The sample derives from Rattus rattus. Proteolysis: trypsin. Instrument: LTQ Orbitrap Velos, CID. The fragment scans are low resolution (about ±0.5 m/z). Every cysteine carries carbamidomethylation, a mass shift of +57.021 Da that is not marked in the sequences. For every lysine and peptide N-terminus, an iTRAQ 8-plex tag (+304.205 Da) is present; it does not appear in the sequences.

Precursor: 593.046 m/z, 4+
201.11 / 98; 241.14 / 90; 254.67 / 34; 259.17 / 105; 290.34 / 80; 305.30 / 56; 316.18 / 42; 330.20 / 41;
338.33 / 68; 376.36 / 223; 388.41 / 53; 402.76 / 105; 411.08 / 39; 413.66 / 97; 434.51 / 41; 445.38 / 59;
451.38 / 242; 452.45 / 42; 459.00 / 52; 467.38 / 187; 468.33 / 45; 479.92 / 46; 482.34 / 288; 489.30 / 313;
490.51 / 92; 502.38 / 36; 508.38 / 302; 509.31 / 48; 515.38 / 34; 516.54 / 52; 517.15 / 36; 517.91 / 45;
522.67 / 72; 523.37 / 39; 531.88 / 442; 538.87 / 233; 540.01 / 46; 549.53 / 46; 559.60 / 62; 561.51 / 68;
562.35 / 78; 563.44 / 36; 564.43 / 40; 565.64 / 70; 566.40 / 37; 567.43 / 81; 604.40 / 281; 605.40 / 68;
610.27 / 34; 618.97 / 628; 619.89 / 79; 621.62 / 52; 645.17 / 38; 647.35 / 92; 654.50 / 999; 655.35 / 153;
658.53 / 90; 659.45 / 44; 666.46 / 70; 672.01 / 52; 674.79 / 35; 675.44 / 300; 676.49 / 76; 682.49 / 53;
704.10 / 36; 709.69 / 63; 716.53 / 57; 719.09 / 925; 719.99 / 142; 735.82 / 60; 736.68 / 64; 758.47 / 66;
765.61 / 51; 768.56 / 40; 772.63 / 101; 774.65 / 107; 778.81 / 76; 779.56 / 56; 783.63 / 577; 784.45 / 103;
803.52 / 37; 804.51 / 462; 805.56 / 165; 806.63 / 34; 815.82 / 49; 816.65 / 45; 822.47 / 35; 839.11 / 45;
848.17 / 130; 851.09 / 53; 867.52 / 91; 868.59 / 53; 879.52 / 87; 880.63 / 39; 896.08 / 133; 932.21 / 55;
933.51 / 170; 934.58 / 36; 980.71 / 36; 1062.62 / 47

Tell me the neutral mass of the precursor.
Mass (neutral) 2368.155 Da, computed as (m/z − 1.00728) × 4.

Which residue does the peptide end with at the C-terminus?
Lysine, written K.

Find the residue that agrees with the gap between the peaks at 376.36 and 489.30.
Peak-to-peak difference 112.94; matches leucine or isoleucine (L/I), residue mass 113.08.

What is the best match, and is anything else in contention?
ALDAEEEACLHSCAGK
Confidence: 0.99

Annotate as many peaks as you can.
451.38 is y1; 508.38 is y2; 482.34 is y6²⁺; 538.87 is y7²⁺; 618.97 is y8²⁺; 654.50 is y9²⁺; 719.09 is y10²⁺; 783.63 is y11²⁺; 848.17 is y12²⁺; 376.36 is b1; 489.30 is b2; 604.40 is b3; 675.44 is b4; 804.51 is b5; 402.76 is b5²⁺; 933.51 is b6; 467.38 is b6²⁺; 1062.62 is b7; 531.88 is b7²⁺; 567.43 is b8²⁺; 647.35 is b9²⁺; 772.63 is b11²⁺; 896.08 is b13²⁺; 562.35 is y3-NH3; 774.65 is y11-H2O²⁺; 452.45 is y1+i; 509.31 is y2+i; 563.44 is y3-NH3+i; 605.40 is b3+i; 676.49 is b4+i; 805.56 is b5+i; 934.58 is b6+i

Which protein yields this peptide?
Mitochondrial import inner membrane translocase subunit Tim10 B (Timm10b, Q9R1B1, Rattus norvegicus), residues 37 to 52; it is shared, with other genes numbering 1.

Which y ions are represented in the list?
y1, y2, y6, y7, y8, y9, y10, y11 and y12.

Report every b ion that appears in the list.
b1, b2, b3, b4, b5, b6, b7, b8, b9, b11 and b13.

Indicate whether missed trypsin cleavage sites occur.
Missed sites: 0.